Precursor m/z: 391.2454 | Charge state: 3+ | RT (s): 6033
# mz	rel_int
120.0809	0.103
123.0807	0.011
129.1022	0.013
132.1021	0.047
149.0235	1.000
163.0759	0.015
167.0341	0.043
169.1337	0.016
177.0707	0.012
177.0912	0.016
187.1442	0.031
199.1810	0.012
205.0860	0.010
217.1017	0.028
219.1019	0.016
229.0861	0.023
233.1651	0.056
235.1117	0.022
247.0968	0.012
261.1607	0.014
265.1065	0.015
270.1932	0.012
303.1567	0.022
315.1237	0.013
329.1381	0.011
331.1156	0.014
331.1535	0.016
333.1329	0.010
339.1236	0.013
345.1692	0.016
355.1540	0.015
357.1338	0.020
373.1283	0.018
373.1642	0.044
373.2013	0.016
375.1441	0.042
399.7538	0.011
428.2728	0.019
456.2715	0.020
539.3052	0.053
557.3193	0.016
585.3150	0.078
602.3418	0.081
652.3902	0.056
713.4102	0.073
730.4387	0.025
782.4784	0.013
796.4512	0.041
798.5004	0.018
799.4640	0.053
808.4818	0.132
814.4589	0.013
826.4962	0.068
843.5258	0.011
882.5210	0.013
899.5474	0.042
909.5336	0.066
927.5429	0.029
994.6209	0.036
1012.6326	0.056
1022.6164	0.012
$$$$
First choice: RLWEKLTLL
ID confidence: near certain, 99%
Runners-up: none found
PTMs: none | Monoisotopic mass: 1170.7125 Da | Precursor error: +1.6 ppm | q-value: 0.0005 | Protein's organism: Homo sapiens | Precursor neutral mass: 1170.714 Da
Assignments: 132.1021 y1, 270.1932 b2, 456.2715 b3, 585.3150 b4, 713.4102 b5, 826.4962 b6, 927.5429 b7, 808.4818 b6-18, 909.5336 b7-18, 1022.6164 b8-18, 428.2728 a3, 557.3193 a4, 798.5004 a6, 899.5474 a7

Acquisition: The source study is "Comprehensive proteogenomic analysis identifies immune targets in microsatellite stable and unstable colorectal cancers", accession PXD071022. Source species: Homo sapiens. Sample details: material: primary tumor tissue (colon); clinical group: colorectal adenocarcinoma; extract: HLA class I peptides (W6/32 immunoprecipitation). Was there a digestion step? No, the peptides were measured without protease treatment. What were the spectra measured on? Orbitrap Ascend.